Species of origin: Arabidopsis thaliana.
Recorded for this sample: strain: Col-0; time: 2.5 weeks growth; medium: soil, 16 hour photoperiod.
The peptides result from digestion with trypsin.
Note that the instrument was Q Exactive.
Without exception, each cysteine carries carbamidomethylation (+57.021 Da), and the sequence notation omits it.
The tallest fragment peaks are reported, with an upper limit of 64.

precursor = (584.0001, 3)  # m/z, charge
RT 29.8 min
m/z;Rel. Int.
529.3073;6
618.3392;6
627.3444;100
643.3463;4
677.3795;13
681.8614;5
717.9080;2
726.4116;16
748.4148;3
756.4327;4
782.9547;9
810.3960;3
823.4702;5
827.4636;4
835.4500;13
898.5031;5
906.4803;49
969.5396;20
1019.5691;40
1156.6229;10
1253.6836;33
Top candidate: NAIVVPHIASASKWTR
Est. probability: 0.99
Modifications: none
Theoretical neutral mass: 1748.9686 Da
Matched intensity: 84%
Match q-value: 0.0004
Neutral mass: 1748.978 Da
Order taken from the database: N1-A2, S12-R16
Peak identities: y5 677.3795 | y6 748.4148 | y7 835.4500 | y8 906.4803 | y9 1019.5691 | y10 1156.6229 | y11 1253.6836 | y11^2 627.3444 | y13^2 726.4116 | y14^2 782.9547 | y11-H2O^2 618.3392 | y13-NH3^2 717.9080